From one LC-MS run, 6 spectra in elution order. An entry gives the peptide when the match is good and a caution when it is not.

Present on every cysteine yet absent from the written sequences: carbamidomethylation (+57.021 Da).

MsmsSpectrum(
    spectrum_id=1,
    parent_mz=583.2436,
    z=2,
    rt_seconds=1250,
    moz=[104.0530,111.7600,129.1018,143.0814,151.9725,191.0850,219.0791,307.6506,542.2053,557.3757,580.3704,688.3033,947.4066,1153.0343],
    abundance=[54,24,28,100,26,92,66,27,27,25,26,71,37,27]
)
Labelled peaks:
688.3033: y6
947.4066: y8 +MQ
219.0791: b2 +SM
129.1018: y1-H2O
191.0850: a2
104.0530: imm. M
Proposed peptides:
1. SMMQGSEHMK - 0.60

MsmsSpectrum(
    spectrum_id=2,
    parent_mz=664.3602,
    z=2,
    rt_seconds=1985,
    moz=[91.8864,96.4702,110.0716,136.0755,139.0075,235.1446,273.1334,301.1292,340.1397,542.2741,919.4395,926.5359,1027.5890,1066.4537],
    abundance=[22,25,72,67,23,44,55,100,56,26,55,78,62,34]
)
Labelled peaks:
926.5359: y8
1027.5890: y9 +T
301.1292: b2 +HY
273.1334: a2
110.0716: imm. H
136.0755: imm. Y
Proposed peptides:
1. HYTPEQLVGRK - 0.60

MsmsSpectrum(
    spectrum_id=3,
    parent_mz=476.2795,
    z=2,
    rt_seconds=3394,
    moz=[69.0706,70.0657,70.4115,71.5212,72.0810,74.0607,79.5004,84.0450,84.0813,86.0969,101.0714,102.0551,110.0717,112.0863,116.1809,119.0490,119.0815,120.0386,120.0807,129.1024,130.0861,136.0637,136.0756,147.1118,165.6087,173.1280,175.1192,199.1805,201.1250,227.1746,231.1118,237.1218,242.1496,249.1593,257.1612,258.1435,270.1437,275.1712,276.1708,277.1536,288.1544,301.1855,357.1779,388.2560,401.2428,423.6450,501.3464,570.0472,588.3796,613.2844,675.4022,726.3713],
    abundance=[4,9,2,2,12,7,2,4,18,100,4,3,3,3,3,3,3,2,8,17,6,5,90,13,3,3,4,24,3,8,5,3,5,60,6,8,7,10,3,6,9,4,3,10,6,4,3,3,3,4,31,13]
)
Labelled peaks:
147.1118: y1 +K
275.1712: y2 +Q
388.2560: y3 +I
501.3464: y4 +I
588.3796: y5 +S
675.4022: y6 +S
277.1536: b2 +YI
129.1024: y1-H2O
130.0861: y1-NH3
257.1612: y2-H2O
258.1435: y2-NH3
249.1593: a2
173.1280: int IS-CO
199.1805: int II-CO
201.1250: int IS
227.1746: int II
242.1496: int IQ
270.1437: int ISS-H2O
288.1544: int ISS
84.0450: imm. Q-NH3
84.0813: imm. K-NH3
86.0969: imm. L/I
101.0714: imm. Q
136.0756: imm. Y
Proposed peptides:
1. YISSIIQK - 0.99

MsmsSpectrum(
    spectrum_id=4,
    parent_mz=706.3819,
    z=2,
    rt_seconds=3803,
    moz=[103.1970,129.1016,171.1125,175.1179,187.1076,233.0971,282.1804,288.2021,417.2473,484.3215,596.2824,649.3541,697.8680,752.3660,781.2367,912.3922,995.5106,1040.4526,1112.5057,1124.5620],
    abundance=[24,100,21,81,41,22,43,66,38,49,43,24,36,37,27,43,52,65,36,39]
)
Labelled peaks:
175.1179: y1 +R
288.2021: y2 +L
417.2473: y3 +E
596.2824: b5
995.5106: b8 +RKD
1124.5620: b9 +E
697.8680: precursor-NH3^2+
Proposed peptides:
1. [Gln->pyro-Glu]-QIEEIRKDELR - 0.90

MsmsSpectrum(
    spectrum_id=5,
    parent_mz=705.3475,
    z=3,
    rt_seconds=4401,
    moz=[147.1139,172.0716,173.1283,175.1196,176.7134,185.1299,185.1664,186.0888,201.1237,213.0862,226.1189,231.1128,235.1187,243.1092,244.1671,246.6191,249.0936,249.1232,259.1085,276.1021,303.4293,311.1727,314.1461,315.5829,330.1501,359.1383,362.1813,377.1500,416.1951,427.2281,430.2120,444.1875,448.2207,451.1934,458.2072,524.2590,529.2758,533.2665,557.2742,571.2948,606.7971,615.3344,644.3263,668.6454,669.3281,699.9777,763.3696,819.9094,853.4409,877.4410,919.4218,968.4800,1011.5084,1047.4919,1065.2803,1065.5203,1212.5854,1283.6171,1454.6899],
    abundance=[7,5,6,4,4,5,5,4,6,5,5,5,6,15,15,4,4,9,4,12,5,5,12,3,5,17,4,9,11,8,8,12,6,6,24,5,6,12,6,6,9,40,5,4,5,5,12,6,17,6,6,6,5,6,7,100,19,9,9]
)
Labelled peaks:
147.1139: y1 +K
615.3344: y5
853.4409: y7 +TH
427.2281: y7^2+
968.4800: y8 +D
1065.5203: y9 +P
533.2665: y9^2+
1212.5854: y10 +F
606.7971: y10^2+
1283.6171: y11 +A
1454.6899: y13 +GN
763.3696: y14^2+ +A
819.9094: y15^2+ +I
276.1021: b3 +AGM[Oxidation]
377.1500: b4 +T
1047.4919: y9-H2O
524.2590: y9-H2O^2+
359.1383: b4-H2O
458.2072: b5-H2O
571.2948: b6-H2O
172.0716: int GN
173.1283: int TV-CO
185.1299: int IA
186.0888: int NA
201.1237: int TV
213.0862: int PD
235.1187: int HP
243.1092: int AGN
314.1461: int AGNA
451.1934: int PDTH
Proposed peptides:
1. AGM[Oxidation]TVIAGNAFPDTHPEIEK - 0.99

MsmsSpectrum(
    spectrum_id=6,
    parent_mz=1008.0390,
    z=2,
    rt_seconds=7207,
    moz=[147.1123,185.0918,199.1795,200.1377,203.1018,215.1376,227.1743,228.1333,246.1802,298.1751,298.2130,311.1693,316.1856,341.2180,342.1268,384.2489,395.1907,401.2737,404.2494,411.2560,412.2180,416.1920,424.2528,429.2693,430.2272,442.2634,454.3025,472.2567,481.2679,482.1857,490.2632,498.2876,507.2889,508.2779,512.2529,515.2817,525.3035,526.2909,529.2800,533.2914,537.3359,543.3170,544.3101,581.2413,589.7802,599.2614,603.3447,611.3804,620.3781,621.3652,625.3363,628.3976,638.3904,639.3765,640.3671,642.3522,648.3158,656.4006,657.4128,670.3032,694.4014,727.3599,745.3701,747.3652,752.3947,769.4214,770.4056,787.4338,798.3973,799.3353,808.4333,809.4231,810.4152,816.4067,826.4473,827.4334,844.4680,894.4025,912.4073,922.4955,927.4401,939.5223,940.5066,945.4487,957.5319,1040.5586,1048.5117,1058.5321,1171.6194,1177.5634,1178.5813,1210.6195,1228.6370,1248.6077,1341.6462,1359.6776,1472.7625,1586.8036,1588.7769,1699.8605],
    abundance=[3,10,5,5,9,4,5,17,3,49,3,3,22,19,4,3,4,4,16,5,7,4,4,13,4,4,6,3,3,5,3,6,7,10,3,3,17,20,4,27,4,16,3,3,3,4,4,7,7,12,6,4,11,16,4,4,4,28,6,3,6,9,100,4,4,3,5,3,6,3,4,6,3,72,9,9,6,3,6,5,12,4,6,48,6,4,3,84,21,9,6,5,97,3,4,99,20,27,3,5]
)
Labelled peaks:
147.1123: y1 +K
246.1802: y2 +V
404.2494: y4 +GT
533.2914: y5 +E
648.3158: y6 +D
745.3701: y7 +P
816.4067: y8 +A
945.4487: y9 +E
1058.5321: y10 +L
1171.6194: y11 +I
1228.6370: y12 +G
1359.6776: y13 +M
1472.7625: y14 +I
1586.8036: y15 +N
203.1018: b2 +TT
316.1856: b3 +I
429.2693: b4 +L
543.3170: b5 +N
656.4006: b6 +I
787.4338: b7 +M
957.5319: b9 +GI
515.2817: y5-H2O
727.3599: y7-H2O
798.3973: y8-H2O
927.4401: y9-H2O
1210.6195: y12-H2O
185.0918: b2-H2O
298.1751: b3-H2O
411.2560: b4-H2O
525.3035: b5-H2O
526.2909: b5-NH3
638.3904: b6-H2O
769.4214: b7-H2O
770.4056: b7-NH3
826.4473: b8-H2O
827.4334: b8-NH3
939.5223: b9-H2O
940.5066: b9-NH3
401.2737: a4
628.3976: a6
199.1795: int IL-CO
200.1377: int LN-CO
215.1376: int TI
227.1743: int IL
228.1333: int LN
341.2180: int ILN
342.1268: int PDE
416.1920: int NIMG
442.2634: int TILN
454.3025: int ILNI
472.2567: int LNIM
599.2614: int PDEGTV
Proposed peptides:
1. TTILNIMGILEAPDEGTVK - 0.99

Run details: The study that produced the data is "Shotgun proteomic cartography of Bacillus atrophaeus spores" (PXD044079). The sample comes from Bacillus atrophaeus ATCC 9372. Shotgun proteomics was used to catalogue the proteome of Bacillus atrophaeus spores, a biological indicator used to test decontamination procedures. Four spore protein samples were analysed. Recorded for this sample: strain: ATCC 9372; material: spores; extract: SDS-PAGE single band, trypsin digest. Peptides were produced with trypsin as the protease. Instrument: Q Exactive HF.